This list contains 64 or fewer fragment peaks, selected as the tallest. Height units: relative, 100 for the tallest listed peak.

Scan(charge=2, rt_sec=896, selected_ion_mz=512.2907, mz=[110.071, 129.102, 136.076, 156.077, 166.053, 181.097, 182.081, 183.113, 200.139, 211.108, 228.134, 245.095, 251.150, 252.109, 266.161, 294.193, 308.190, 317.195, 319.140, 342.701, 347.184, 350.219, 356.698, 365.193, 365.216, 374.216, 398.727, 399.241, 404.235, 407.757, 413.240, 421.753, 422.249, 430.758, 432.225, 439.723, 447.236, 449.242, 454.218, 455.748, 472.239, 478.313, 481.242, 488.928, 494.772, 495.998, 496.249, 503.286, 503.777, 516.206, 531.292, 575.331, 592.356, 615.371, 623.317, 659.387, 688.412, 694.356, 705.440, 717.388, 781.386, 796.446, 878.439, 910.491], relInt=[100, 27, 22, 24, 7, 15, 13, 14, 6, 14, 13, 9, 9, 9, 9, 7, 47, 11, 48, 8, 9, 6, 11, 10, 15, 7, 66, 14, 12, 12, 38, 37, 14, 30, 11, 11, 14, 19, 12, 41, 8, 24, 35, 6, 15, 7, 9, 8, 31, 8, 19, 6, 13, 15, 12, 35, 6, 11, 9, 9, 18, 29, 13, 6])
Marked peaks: {"y(1) +Y": 182.081, "y(2) +H": 319.140, "y(3) +L": 432.225, "y(4) +V": 531.292, "y(5) +K": 659.387, "y(6) +H": 796.446, "y(6)++": 398.727, "y(7) +N": 910.491, "y(7)++": 455.748, "b(2) +LN": 228.134, "b(3) +H": 365.193, "b(5) +KV": 592.356, "b(6) +L": 705.440, "b(7)++ +H": 421.753, "y(7)-NH3++": 447.236, "b(2)-NH3": 211.108, "b(3)-H2O": 347.184, "b(5)-NH3": 575.331, "b(6)-NH3": 688.412, "b(7)-NH3++": 413.240, "a(2)": 200.139, "precursor-H2O++": 503.286, "precursor-NH3++": 503.777, "LH internal": 251.150, "NH internal": 252.109, "HK internal": 266.161, "VLH internal": 350.219, "HKVL internal": 478.313, "H immonium": 110.071, "Y immonium": 136.076}
Peptide: LNHKVLHY
Match confidence: very strong
PTMs: none
Theoretical neutral mass: 1022.5661 Da
Share of listed intensity explained: 57%
Protein match: Engulfment and cell motility protein 2 (ELMO2, Q96JJ3)
Organism: Homo sapiens
Neutral mass: 1022.567 Da
Order not shown by the fragments: none

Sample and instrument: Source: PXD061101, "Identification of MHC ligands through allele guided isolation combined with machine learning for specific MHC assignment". The sample analysed here came from Homo sapiens. There was no protease digestion in this experiment. Data were collected with HCD fragmentation on Q Exactive.